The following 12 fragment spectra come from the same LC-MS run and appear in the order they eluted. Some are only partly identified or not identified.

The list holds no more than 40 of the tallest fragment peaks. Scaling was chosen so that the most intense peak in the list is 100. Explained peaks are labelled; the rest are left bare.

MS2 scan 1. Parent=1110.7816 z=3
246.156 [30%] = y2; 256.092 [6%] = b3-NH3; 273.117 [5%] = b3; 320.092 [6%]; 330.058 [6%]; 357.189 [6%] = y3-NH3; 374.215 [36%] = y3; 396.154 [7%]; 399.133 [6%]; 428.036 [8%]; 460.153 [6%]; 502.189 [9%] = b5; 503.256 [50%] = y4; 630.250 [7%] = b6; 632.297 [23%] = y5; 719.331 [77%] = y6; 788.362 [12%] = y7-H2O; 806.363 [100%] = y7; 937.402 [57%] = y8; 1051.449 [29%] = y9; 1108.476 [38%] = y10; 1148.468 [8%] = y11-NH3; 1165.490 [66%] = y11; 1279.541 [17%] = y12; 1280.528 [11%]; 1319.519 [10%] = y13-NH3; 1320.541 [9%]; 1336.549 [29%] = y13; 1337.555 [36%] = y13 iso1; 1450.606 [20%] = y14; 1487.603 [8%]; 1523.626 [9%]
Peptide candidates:
1. NASNDQSGEGM(ox)LGAGTGMDANGNGGNMSSEEQAR 0.45
2. NASNDQSGEGMLGAGTGM(ox)DANGNGGNMSSEEQAR 0.45
The doubt is over which residue is modified.
Protein match: Peptidoglycan-associated lipoprotein (pal, W9BFA7)
Species: Klebsiella pneumoniae

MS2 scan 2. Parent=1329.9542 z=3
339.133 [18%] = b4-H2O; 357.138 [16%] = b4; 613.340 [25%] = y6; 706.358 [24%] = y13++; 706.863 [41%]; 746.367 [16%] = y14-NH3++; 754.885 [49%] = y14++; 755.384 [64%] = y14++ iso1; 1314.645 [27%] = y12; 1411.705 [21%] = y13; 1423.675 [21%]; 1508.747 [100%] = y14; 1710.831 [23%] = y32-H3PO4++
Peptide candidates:
1. GSDPIPGAEQYGRPQAS(ph)AQPQYTPPPQQNYAPQAAAR 0.30
2. GSDPIPGAEQYGRPQASAQPQYT(ph)PPPQQNYAPQAAAR 0.25
The doubt is over which residue is modified.

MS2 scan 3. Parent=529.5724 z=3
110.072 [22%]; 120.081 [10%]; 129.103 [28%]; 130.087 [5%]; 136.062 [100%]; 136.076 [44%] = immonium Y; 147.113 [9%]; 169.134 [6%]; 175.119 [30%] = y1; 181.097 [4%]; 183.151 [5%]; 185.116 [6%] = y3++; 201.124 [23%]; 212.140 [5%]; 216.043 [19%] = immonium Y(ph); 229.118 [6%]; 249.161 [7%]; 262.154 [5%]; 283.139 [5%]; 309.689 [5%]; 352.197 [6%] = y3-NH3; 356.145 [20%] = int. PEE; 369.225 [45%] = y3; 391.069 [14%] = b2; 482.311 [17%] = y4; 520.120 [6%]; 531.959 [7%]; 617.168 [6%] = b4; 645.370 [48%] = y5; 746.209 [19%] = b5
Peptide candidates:
1. M(ox)Y(ph)PEEPVYLPPR 0.99
Theoretical neutral mass: 1585.6888 Da

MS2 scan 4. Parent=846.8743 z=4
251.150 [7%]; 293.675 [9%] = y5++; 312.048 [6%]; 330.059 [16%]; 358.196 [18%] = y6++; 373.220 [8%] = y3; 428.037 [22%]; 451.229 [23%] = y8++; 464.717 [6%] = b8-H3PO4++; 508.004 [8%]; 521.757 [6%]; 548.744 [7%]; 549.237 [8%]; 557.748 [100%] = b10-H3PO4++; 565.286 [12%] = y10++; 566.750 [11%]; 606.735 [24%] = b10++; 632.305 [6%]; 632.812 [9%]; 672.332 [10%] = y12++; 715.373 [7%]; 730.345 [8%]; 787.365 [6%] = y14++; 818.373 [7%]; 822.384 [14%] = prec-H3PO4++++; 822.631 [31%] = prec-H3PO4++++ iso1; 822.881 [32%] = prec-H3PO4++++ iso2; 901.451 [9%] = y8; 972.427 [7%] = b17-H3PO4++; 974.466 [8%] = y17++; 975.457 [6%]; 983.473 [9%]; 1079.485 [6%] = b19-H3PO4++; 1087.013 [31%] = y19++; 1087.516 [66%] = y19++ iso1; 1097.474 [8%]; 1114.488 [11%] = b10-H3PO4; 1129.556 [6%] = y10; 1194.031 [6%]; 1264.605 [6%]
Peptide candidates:
1. SRQS(ph)SERDADPQINFDDVDLDADEGRPTR 0.30
2. SRQSS(ph)ERDADPQINFDDVDLDADEGRPTR 0.30
3. S(ph)RQSSERDADPQINFDDVDLDADEGRPTR 0.25
The doubt is over which residue is modified.

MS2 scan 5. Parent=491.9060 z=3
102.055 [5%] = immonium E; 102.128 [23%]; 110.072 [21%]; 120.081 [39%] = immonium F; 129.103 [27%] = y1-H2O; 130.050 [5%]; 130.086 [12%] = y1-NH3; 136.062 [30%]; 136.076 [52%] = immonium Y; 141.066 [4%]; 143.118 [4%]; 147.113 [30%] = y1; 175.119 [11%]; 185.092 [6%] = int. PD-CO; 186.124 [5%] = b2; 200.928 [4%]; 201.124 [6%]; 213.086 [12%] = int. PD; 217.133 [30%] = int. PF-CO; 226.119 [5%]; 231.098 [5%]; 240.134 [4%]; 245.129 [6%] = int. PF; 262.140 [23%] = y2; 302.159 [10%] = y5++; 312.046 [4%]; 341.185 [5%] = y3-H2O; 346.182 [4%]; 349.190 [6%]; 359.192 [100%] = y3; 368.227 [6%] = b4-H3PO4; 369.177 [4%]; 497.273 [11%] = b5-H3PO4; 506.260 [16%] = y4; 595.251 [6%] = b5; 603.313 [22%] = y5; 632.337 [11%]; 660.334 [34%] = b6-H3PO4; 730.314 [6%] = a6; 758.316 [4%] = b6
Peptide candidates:
1. KGS(ph)IEYIPFPDK 0.99
Theoretical neutral mass: 1472.6952 Da

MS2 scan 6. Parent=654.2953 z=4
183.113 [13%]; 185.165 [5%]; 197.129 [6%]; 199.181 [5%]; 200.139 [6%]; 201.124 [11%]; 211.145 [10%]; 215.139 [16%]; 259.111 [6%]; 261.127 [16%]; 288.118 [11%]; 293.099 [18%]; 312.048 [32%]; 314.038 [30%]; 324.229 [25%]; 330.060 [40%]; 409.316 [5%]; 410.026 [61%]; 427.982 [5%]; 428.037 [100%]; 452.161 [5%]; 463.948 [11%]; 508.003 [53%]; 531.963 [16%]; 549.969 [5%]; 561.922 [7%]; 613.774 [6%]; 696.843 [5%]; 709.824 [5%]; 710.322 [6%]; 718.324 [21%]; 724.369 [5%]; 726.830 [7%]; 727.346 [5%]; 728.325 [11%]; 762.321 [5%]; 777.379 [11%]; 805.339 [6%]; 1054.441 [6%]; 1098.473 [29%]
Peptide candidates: no reliable match

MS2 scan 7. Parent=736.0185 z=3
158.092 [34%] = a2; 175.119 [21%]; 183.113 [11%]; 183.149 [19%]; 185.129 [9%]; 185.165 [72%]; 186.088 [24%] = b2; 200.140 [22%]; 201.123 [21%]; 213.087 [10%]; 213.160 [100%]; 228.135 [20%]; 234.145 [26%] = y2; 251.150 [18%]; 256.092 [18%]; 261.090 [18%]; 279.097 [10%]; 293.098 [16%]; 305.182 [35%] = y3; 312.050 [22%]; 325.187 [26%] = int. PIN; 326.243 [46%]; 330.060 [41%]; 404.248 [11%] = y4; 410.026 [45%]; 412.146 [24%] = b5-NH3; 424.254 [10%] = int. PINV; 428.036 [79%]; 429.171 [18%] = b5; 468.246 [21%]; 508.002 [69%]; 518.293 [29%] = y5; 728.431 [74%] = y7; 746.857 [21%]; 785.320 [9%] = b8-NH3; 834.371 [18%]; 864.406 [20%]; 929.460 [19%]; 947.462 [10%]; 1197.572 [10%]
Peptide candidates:
1. NAGDAIMEVYDGNQPINVASK 0.90
Theoretical neutral mass: 2205.0372 Da

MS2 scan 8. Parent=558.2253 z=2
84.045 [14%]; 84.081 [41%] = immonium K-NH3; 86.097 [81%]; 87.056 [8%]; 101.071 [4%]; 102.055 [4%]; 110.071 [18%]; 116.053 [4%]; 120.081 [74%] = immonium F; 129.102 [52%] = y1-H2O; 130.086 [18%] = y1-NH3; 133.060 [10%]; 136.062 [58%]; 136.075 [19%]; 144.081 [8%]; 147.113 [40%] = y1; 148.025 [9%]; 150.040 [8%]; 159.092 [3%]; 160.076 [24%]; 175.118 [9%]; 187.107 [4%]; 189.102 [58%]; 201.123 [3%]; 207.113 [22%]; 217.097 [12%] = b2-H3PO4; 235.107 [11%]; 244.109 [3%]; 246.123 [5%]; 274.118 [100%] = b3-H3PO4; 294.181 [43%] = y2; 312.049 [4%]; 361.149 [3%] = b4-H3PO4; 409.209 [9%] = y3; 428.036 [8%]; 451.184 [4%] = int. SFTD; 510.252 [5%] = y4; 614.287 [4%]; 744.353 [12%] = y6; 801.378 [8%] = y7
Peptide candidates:
1. S(ph)FGSFTDFK 0.99
Theoretical neutral mass: 1114.4372 Da
Protein match: Superoxide dismutase (sodB, A0A331XQB6)
Species: Klebsiella pneumoniae

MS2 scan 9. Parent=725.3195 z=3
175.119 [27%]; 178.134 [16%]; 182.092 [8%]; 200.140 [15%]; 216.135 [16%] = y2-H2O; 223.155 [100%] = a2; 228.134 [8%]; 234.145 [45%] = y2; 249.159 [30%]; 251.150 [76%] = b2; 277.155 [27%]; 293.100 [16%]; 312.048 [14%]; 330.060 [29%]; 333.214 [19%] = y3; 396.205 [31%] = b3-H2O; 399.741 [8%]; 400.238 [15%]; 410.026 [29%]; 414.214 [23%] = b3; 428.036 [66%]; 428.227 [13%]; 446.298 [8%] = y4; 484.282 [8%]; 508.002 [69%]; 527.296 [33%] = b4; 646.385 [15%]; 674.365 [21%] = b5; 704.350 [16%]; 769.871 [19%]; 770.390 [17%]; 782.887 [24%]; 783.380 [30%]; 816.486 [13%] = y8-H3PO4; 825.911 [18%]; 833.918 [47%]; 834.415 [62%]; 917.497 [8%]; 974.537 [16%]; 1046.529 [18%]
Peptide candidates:
1. HIYLFC(cam)S(ph)AGMS(ph)TSLLVSK 0.40
2. HIYLFC(cam)S(ph)AGMST(ph)SLLVSK 0.30
3. HIYLFC(cam)S(ph)AGMSTS(ph)LLVSK 0.20
The doubt is over which residue is modified.

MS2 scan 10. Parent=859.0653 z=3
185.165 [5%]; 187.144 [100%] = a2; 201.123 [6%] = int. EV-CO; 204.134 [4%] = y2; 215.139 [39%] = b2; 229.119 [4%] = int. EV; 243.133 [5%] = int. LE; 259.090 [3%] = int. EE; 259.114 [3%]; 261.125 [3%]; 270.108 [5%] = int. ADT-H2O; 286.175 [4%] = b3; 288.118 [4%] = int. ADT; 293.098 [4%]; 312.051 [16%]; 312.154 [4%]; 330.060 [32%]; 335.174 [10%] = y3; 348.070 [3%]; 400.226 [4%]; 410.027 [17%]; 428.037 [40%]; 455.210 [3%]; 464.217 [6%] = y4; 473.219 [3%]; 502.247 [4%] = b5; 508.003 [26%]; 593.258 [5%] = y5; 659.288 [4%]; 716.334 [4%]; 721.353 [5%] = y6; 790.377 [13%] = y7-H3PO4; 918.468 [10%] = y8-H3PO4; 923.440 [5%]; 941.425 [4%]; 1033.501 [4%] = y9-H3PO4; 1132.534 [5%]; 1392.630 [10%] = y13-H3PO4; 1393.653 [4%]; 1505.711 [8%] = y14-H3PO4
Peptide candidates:
1. TLADTLEEVLNSSADKS(ph)KEEMGK 0.95
Theoretical neutral mass: 2574.1772 Da

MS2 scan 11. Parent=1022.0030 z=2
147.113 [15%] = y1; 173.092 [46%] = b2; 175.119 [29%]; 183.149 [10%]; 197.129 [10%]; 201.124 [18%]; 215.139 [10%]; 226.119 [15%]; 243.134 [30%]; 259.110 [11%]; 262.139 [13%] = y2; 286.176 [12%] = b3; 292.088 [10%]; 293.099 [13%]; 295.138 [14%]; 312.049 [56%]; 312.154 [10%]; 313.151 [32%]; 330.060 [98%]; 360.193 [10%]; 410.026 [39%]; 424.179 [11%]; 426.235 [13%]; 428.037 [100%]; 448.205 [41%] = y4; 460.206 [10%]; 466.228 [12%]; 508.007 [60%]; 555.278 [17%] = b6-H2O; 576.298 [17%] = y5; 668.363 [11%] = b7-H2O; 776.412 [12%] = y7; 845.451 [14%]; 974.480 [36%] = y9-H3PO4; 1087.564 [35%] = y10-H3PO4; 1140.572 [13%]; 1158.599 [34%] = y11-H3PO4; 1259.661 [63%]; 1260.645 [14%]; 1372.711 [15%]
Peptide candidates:
1. TAIESALTALES(ph)SLKGEDK 0.90
2. TAIESALTALESS(ph)LKGEDK 0.10
The doubt is over which residue is modified.
Theoretical neutral mass: 2041.9820 Da
Protein match: Chaperone protein DnaK (dnaK, A6T4F4)
Species: Klebsiella pneumoniae

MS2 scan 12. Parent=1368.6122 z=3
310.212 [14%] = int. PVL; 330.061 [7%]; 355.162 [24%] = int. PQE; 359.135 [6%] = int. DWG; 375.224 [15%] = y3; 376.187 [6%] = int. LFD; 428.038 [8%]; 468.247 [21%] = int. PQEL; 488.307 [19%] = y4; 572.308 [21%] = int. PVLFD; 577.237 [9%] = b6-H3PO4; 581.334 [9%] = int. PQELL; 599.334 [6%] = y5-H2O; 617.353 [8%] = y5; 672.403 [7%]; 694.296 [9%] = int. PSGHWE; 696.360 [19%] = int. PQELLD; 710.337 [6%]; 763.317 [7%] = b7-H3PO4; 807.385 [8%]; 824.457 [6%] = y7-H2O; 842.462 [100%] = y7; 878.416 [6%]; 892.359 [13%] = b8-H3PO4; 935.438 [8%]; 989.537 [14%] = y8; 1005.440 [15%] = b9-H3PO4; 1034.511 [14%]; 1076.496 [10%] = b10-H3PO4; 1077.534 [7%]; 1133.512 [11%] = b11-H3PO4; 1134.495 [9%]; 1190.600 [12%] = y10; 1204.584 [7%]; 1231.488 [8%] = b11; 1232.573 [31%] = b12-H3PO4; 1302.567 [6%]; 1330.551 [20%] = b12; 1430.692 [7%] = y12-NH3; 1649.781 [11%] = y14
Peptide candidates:
1. DT(ph)PSGHWEIAGVPVLFDWGYFSDQENSFPQELLDK 0.60
2. DTPS(ph)GHWEIAGVPVLFDWGYFSDQENSFPQELLDK 0.30
The doubt is over which residue is modified.
Protein match: Phosphopentomutase (deoB, A0A927E247)
Species: Klebsiella pneumoniae

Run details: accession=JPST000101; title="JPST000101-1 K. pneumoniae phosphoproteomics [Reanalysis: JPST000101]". The sample was taken from Klebsiella pneumoniae. Phosphoproteomics of bacteria using a phosphopeptide enrichment protocol designed to identify over 1000 phosphopeptides from a single bacterial sample, used to define serine/threonine phosphorylation motifs. Sample details: extract: phosphopeptide enrichment. The proteins were cleaved with trypsin. Instrument = TripleTOF 5600.